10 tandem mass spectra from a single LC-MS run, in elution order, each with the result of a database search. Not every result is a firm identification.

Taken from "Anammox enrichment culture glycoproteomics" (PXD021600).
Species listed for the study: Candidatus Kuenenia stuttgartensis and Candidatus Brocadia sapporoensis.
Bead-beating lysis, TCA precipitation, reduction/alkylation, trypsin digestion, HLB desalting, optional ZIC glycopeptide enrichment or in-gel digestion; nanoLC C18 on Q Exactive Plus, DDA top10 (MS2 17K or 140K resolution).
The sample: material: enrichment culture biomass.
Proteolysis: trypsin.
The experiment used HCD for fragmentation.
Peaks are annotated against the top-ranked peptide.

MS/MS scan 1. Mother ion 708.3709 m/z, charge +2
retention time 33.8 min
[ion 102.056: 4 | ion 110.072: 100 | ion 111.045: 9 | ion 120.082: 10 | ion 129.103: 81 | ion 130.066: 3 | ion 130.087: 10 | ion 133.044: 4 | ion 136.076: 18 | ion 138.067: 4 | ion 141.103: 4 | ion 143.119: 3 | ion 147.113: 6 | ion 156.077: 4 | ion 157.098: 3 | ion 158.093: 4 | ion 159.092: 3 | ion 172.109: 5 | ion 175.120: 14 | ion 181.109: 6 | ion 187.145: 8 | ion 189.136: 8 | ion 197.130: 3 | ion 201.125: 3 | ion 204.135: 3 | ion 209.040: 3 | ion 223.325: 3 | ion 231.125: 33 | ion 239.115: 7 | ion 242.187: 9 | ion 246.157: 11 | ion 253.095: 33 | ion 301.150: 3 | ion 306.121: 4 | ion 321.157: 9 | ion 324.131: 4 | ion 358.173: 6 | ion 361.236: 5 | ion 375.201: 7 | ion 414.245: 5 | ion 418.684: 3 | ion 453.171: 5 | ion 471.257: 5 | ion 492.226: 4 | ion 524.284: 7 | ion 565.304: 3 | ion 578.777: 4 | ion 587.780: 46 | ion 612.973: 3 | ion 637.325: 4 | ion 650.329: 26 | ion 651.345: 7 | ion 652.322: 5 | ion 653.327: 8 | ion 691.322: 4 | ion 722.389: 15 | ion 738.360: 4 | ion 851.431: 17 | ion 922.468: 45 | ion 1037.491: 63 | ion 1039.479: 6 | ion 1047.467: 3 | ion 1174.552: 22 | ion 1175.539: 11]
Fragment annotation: 175.12 [y1 +R], 375.20 [y3 +GE[Methyl]], 651.35 [y5 +YL], 722.39 [y6 +A], 851.43 [y7 +E], 922.47 [y8 +A], 1037.49 [y9 +D], 1174.55 [y10 +H], 587.78 [y10²⁺], 242.19 [b2 +IK], 158.09 [y1-NH3], 301.15 [y2-NH3], 358.17 [y3-NH3], 471.26 [y4-NH3], 578.78 [y10-H2O²⁺], 361.24 [b3-H2O], 253.10 [int(HD)], 324.13 [int(HDA)], 102.06 [imm. E], 110.07 [imm. H], 136.08 [imm. Y]
Putative peptide: IKHDAEAYLGE[Methyl]R - more likely than not, 80% or IKHDAEAYLGER[Methyl] - less likely, 5%
These differ only in where the modification sits.
Protein match: Chaperone protein DnaK (hsp70, Q1Q6N6); Measured neutral mass: 1414.727 Da

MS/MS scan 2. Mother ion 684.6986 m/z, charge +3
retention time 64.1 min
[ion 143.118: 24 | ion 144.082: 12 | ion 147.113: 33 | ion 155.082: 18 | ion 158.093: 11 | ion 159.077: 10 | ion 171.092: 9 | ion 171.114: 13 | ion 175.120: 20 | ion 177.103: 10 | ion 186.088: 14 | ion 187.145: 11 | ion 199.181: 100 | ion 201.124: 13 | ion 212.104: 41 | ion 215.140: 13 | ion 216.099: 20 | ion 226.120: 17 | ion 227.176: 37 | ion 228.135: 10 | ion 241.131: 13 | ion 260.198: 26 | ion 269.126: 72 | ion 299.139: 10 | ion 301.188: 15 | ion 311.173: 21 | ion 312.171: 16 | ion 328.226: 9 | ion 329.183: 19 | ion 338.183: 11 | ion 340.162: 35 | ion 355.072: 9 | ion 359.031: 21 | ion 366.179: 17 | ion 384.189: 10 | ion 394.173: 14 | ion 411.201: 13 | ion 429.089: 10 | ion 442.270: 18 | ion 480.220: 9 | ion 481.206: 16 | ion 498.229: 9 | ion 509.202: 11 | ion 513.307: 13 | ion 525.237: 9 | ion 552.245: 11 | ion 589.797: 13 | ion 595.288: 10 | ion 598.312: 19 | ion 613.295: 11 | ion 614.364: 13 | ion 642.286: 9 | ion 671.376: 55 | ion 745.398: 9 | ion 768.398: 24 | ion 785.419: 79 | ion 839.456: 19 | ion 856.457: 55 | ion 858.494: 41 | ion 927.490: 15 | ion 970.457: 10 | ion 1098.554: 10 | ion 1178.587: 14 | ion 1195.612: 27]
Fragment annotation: 147.11 [y1 +K], 260.20 [y2 +L], 513.31 [y5 +D[Dehydrated]GV], 671.38 [y7 +GT], 785.42 [y8 +N], 856.46 [y9 +A], 927.49 [y10 +A], 1098.55 [y12 +GN], 1195.61 [y13 +P], 598.31 [y13²⁺], 227.18 [b2 +LI], 328.23 [b3 +T], 442.27 [b5 +GG], 768.40 [y8-NH3], 1178.59 [y13-NH3], 589.80 [y13-NH3²⁺], 199.18 [a2], 143.12 [int(GL-CO)], 155.08 [int(PG)], 158.09 [int(NA-CO)], 159.08 [int(TG)], 171.11 [int(GL)], 186.09 [int(NA)], 187.15 [int(IT-CO)], 215.14 [int(IT)], 216.10 [int(TGG)], 226.12 [int(APG)], 228.14 [int(GGL)], 269.13 [int(PGN)], 329.18 [int(ITGG)], 340.16 [int(APGN)], 411.20 [int(PGNAA)]
Putative peptide: LITGGLGSSAPGNAANGTD[Dehydrated]GVLK - highly likely, 85%
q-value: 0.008; Protein match: S-layer protein (KsCSTR_09970, A0A6G7GLF5); Measured neutral mass: 2051.074 Da; Stretches of unproven order: L6-A10, G12-N13, G17-T18, D19-V21

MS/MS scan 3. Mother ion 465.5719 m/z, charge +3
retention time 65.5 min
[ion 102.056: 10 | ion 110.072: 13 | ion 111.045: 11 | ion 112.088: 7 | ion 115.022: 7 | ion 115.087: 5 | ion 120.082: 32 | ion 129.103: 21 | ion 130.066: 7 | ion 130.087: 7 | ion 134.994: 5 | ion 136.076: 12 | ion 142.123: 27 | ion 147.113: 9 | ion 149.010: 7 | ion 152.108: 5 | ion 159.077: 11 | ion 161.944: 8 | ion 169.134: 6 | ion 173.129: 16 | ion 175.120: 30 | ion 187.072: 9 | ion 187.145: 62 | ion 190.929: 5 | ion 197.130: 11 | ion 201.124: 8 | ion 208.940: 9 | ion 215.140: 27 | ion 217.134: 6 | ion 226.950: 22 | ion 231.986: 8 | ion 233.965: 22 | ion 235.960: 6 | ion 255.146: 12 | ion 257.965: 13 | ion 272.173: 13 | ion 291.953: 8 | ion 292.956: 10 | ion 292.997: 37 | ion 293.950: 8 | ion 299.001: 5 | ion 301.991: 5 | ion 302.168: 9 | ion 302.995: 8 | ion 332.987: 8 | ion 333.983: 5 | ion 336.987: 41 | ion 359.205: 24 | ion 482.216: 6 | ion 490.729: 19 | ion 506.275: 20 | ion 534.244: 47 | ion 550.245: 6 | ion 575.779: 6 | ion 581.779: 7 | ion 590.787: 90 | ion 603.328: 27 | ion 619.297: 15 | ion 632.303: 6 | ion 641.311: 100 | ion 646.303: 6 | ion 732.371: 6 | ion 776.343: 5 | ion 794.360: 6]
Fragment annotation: 175.12 [y1 +R], 272.17 [y2 +P], 359.21 [y3 +S], 506.28 [y4 +F], 603.33 [y5 +P], 302.17 [y5²⁺], 732.37 [y6 +E], 490.73 [y8²⁺ +PE[Cation:Na]], 534.24 [y9²⁺ +S], 590.79 [y10²⁺ +I], 641.31 [y11²⁺ +T], 215.14 [b2 +IT], 255.15 [y2-NH3], 482.22 [y8-NH3²⁺], 581.78 [y10-H2O²⁺], 632.30 [y11-H2O²⁺], 197.13 [b2-H2O], 187.15 [a2], 173.13 [int(IS-CO)], 201.12 [int(IS)], 102.06 [imm. E], 112.09 [imm. R-NH3], 120.08 [imm. F]
Putative peptide: ITISPEEPFSPR plus a sodium ion in place of a proton (+21.982 Da), site not determined - highly likely, 90%
Protein match: Nitrite oxidoreductase subunit C (nrxC, Q1PZD4); Measured neutral mass: 1393.694 Da

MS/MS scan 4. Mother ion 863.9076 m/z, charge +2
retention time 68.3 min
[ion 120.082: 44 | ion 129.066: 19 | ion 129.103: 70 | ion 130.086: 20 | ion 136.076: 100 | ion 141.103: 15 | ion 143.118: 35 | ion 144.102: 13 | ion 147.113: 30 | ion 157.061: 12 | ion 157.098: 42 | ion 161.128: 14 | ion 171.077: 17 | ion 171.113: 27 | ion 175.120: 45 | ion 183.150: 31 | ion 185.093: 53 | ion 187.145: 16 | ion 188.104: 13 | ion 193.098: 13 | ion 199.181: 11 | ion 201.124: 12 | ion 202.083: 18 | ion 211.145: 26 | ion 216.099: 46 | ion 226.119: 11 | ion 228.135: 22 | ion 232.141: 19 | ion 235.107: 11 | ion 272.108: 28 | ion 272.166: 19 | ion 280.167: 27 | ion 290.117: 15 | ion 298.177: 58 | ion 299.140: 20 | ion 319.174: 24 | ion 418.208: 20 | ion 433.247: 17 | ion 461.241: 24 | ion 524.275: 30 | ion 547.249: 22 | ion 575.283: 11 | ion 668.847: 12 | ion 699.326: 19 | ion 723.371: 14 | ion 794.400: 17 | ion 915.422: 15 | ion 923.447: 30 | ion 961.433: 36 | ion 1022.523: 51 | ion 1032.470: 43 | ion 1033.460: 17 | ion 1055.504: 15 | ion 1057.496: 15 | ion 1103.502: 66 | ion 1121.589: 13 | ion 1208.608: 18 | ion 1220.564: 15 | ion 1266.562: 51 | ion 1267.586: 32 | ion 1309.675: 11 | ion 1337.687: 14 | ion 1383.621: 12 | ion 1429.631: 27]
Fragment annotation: 175.12 [y1 +R], 232.14 [y2 +G], 418.21 [y4 +GE], 547.25 [y5 +E], 961.43 [y9], 1032.47 [y10 +A], 1103.50 [y11 +A], 1266.56 [y12 +Y], 1429.63 [y13 +Y], 185.09 [b2 +SP], 298.18 [b3 +I], 461.24 [b4 +Y], 280.17 [b3-H2O], 157.10 [a2], 433.25 [a4], 136.08 [imm. Y]
Putative peptide: SPIYYAAGS[Formyl]IEEGEGR - highly likely, 85%
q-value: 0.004; Protein match: Hydrazine synthase subunit alpha (kuste2861, Q1Q0T2); Measured neutral mass: 1725.801 Da; Stretches of unproven order: S1-P2, G8-E11, G13-E14

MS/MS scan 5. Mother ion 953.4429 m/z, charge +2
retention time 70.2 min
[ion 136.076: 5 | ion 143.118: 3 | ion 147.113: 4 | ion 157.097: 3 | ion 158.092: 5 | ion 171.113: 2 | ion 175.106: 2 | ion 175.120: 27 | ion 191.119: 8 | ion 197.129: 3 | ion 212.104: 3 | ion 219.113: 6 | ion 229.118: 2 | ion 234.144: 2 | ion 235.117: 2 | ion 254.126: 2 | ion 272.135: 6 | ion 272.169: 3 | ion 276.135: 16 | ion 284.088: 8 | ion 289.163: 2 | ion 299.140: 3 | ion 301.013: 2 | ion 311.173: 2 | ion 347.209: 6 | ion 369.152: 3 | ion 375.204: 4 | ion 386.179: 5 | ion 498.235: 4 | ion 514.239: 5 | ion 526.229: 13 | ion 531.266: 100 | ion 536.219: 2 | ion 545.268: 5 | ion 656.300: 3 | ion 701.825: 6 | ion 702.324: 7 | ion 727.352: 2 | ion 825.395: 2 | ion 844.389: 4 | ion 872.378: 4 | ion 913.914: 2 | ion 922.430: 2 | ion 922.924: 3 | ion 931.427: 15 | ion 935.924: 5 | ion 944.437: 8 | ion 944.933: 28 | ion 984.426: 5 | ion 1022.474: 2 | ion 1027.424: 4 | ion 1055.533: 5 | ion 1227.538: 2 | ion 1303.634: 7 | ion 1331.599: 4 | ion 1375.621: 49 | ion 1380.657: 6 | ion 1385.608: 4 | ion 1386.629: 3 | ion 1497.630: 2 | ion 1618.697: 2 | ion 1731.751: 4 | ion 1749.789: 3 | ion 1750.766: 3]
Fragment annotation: 175.12 [y1 +R], 289.16 [y2 +N], 531.27 [y5 +GAN], 1022.47 [y10], 1380.66 [y14], 844.39 [y17²⁺ +GVE[Cation:Na]], 219.11 [b2 +AF], 276.14 [b3 +G], 375.20 [b4 +V], 526.23 [b5 +E[Cation:Na]], 1375.62 [b14], 1731.75 [b18], 158.09 [y1-NH3], 272.14 [y2-NH3], 386.18 [y3-NH3], 514.24 [y5-NH3], 191.12 [a2], 347.21 [a4], 498.24 [a5], 944.44 [precursor-H2O²⁺], 944.93 [precursor-NH3²⁺], 157.10 [int(GV)]
Putative peptide: AFGVEGTTVGFATDGANNR with a sodium ion in place of a proton (+21.982 Da) (unlocalised) - about even, 40%
Measured neutral mass: 1904.871 Da

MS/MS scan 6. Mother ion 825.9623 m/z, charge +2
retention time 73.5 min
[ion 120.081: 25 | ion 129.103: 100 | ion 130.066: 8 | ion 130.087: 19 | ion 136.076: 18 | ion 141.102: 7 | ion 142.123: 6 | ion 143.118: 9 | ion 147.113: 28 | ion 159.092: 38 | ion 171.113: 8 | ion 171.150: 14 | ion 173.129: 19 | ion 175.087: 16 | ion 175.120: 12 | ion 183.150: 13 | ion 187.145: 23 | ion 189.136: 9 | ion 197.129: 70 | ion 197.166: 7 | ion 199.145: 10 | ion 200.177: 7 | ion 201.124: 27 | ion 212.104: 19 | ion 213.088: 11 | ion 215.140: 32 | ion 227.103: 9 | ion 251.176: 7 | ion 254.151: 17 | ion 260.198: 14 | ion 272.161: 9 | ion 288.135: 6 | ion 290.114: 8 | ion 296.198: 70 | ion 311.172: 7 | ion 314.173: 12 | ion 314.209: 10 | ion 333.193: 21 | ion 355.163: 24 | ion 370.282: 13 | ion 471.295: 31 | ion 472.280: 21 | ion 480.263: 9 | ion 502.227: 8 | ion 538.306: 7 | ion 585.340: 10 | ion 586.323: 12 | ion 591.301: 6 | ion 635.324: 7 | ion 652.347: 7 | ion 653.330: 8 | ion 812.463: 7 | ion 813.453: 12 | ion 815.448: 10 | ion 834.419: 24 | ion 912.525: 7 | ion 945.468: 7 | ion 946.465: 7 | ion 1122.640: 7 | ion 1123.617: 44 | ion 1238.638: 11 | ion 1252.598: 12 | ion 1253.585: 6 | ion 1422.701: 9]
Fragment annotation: 147.11 [y1 +K], 260.20 [y2 +L], 472.28 [y4 +PN[Deamidated]], 586.32 [y5 +N], 813.45 [y7 +NL], 912.53 [y8 +V], 1123.62 [y10 +PN], 1238.64 [y11 +D], 215.14 [b2 +IT], 314.21 [b3 +V], 129.10 [y1-H2O], 130.09 [y1-NH3], 197.13 [b2-H2O], 296.20 [b3-H2O], 187.15 [a2], 311.17 [int(PNV)], 314.17 [int(VVD)], 652.35 [int(PNVNLN)]
Putative peptide: ITVVDPNVNLNPN[Deamidated]LK - about even, 60% or ITVVDPNVNLN[Deamidated]PNLK - less likely, 20% or ITVVDPNVN[Deamidated]LNPNLK - less likely, 10%
These differ only in where the modification sits.
Protein match: S-layer protein (KsCSTR_09970, A0A6G7GLF5); Measured neutral mass: 1649.910 Da

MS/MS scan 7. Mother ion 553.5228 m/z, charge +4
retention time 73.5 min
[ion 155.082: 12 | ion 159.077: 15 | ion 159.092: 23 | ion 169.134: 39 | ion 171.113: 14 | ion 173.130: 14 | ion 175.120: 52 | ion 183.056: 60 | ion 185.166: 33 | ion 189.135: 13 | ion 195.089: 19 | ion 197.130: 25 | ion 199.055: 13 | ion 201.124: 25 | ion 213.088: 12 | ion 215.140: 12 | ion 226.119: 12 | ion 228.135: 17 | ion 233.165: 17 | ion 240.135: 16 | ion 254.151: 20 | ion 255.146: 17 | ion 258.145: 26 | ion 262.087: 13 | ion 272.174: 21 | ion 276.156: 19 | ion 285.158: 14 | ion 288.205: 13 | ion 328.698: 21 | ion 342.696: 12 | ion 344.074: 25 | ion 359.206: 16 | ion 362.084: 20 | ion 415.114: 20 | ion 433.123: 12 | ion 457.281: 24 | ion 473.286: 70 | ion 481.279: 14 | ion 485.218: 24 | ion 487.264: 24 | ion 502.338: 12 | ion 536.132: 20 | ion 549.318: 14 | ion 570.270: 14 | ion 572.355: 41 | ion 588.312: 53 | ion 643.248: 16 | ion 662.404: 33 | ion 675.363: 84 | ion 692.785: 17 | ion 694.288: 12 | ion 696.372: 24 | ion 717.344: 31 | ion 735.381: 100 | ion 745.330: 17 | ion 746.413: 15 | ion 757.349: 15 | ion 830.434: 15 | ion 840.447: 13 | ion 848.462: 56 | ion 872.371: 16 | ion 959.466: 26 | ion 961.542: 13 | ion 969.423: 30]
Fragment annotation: 276.16 [y2 +EK], 757.35 [y6], 872.37 [y7 +D], 969.42 [y8 +P], 485.22 [y8²⁺], 285.16 [b3 +NGL], 258.15 [y2-H2O]
Putative peptide: NGLTMHFDIIVPDDQTHEK selected as M+1 - more likely than not, 75%
Measured neutral mass: 2210.062 Da (M+1 peak)

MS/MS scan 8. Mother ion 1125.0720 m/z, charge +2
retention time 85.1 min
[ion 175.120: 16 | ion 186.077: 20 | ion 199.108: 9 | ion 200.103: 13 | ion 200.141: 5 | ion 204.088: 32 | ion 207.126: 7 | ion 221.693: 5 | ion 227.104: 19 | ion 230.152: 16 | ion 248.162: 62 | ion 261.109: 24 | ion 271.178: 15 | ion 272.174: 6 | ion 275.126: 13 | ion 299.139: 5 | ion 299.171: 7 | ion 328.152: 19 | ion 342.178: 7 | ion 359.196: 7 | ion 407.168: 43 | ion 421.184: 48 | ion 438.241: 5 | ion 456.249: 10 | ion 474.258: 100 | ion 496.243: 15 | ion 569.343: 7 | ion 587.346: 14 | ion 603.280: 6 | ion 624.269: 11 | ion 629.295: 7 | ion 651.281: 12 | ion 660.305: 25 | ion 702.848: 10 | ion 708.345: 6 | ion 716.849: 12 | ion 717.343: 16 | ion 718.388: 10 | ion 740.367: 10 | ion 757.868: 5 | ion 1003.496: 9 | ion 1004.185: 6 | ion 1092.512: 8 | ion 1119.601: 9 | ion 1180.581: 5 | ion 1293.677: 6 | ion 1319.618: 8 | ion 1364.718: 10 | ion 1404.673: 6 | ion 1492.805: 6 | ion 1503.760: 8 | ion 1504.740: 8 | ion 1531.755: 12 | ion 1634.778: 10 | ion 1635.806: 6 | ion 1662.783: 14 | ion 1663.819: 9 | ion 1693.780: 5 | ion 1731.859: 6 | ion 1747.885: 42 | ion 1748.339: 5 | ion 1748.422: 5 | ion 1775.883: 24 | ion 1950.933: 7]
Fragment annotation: no ion series assigned
Putative peptide: unknown
Measured neutral mass: 2248.129 Da

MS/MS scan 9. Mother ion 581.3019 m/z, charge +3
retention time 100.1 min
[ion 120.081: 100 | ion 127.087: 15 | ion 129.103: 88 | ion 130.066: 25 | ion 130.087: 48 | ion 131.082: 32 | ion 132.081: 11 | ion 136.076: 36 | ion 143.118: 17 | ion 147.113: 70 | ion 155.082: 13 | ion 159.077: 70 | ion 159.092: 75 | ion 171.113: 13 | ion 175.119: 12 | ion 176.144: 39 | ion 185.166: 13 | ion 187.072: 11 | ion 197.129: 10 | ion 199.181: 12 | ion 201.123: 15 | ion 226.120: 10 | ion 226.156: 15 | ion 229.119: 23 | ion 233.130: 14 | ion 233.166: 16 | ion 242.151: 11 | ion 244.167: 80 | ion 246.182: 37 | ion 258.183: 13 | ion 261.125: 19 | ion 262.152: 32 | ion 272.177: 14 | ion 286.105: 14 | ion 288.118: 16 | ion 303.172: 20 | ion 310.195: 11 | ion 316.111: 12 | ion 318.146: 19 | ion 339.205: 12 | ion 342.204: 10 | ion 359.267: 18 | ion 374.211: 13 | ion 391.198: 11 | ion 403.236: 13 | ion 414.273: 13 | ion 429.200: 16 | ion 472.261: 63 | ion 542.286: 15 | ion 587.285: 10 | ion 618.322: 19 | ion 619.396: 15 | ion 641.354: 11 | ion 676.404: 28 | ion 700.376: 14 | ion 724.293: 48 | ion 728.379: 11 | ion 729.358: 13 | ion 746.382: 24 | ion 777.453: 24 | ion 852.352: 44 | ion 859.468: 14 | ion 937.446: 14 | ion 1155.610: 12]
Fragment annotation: 147.11 [y1 +K], 246.18 [y2 +V], 359.27 [y3 +I], 310.20 [y5²⁺ +PY], 676.40 [y6 +G], 777.45 [y7 +T], 1155.61 [y10 +D[Cation:Na]QL], 159.08 [b2 +TG], 288.12 [b3 +E], 587.29 [b5 +WL], 724.29 [b6 +D[Cation:Na]], 852.35 [b7 +Q], 129.10 [y1-H2O], 130.09 [y1-NH3], 131.08 [a2], 318.15 [int(GPY)], 374.21 [int(PYI)], 136.08 [imm. Y], 159.09 [imm. W]
Putative peptide: TGEWLDQLTGPYIVK plus a sodium ion in place of a proton (+21.982 Da), site not determined - highly likely, 90%
Measured neutral mass: 1740.884 Da

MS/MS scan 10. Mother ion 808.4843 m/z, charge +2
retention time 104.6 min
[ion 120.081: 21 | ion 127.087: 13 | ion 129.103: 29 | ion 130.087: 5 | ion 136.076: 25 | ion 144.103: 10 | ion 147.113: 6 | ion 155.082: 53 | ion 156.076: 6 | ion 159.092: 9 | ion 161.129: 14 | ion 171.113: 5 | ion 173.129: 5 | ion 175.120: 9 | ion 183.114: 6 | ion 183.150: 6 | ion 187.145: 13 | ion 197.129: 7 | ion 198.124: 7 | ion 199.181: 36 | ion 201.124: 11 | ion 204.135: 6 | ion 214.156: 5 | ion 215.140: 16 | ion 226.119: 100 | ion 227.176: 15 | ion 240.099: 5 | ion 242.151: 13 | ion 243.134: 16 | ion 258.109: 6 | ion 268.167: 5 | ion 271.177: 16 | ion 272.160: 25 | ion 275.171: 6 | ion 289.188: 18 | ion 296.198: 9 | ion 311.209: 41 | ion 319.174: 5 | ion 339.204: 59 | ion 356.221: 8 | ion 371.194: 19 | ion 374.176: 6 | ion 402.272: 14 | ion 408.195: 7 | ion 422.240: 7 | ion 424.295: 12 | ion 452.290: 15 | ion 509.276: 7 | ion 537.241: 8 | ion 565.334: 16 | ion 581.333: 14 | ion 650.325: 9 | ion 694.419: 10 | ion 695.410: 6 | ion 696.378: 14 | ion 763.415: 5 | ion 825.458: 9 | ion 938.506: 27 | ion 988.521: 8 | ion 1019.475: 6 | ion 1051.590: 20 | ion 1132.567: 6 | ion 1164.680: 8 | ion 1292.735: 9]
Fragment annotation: no ion series assigned
Putative peptide: none found
Measured neutral mass: 1614.954 Da